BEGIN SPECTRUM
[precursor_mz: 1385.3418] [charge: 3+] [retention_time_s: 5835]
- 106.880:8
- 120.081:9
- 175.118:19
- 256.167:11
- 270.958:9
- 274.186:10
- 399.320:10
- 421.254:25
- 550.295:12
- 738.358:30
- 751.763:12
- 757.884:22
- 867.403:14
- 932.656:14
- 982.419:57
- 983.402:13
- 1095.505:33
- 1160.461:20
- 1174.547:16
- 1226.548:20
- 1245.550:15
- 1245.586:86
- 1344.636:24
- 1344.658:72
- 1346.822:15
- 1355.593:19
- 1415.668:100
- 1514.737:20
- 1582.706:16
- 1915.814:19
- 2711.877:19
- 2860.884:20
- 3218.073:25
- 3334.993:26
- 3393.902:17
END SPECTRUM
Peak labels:
- y1, 175.118
- y2, 274.186
- y3, 421.254
- y4, 550.295
- y6, 738.358
- y7, 867.403
- y8, 982.419
- y9, 1095.505
- y10, 1226.548
- y11, 1355.593
- b10, 1174.547
- b11, 1245.586
- b12, 1344.658
- b14++, 757.884
- internal VVG, 256.167
- immonium F, 120.081
Candidates:
#1 VFHNIDTEFAAVAVVGVGLEGIGFNELEMLDEGMEFVR (prob. 0.90)
PTMs: none
Calculated monoisotopic mass: 4153.0177 Da
Error: -3.4 ppm
Explained intensity: 53%
Bond coverage: 14 of 37
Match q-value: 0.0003

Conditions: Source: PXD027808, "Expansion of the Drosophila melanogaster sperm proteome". The sample originates from Drosophila melanogaster. Proteomic analysis of sperm isolated from seminal vesicles of Drosophila melanogaster males to expand the sperm proteome. Sperm came from 7-day-old virgin and mated males, about 300 males pooled per replicate, with two biological replicates per condition planned. Experimental condition: strain: w1118; material: sperm from seminal vesicles; time: 7 days old; medium: cornmeal medium. Cleaved with trypsin. Measured on Q Exactive.